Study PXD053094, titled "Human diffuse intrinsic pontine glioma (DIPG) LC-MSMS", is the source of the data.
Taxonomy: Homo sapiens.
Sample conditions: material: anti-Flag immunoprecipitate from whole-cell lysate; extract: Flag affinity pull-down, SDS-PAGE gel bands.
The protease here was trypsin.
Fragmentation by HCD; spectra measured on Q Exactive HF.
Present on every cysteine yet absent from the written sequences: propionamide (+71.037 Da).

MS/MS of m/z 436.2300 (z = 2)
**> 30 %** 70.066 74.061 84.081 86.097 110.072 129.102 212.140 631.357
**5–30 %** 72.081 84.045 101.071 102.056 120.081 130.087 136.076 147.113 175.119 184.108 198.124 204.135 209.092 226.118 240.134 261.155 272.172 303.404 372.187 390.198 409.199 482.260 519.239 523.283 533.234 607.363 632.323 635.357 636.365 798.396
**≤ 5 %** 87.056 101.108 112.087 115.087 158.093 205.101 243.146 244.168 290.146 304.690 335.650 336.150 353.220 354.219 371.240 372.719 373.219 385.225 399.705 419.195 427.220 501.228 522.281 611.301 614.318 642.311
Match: unknown